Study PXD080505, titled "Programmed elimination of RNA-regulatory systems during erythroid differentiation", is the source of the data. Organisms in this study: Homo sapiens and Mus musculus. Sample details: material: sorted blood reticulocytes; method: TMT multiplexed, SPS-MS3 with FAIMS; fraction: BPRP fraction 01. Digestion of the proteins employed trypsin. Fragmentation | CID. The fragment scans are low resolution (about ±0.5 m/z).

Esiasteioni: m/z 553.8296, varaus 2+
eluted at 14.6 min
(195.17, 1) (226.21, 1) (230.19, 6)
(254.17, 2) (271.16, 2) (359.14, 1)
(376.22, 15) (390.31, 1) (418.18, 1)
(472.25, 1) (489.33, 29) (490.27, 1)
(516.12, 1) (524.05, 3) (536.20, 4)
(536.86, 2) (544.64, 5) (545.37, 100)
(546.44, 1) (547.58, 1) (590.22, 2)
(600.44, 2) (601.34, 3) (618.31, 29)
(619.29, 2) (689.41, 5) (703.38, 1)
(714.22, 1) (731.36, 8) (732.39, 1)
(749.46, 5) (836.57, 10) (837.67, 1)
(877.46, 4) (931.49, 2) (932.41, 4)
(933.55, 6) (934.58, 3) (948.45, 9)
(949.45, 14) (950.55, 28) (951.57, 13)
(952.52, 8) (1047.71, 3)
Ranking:
1. RNFAELK[+229.1629]: 99%
Formula: C47[13C]4H84N13[15N]O13
Calculated monoisotopic mass: 1105.6447 Da
Explained intensity: 47%
Cleavages seen: 5 of 6
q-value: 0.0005
Measured neutral mass: 1105.645 Da
Order not fixed by the main ion series: A4-E5
Fragment ions:
- 618.31: b5 or y3
- 489.33: y2
- 950.55: y6
- 376.22: y1
- 951.57: y6 isotope
- 836.57: y5
- 731.36: b6
- 933.55: y6-NH3
- 689.41: y4
- 932.41: y6-H2O
- 934.58: y6-NH3 isotope
- 254.17: b2-NH3
- 271.16: b2
- 590.22: a5
- 732.39: b6 isotope
- 837.67: y5 isotope
- 490.27: y2 isotope
- 418.18: b3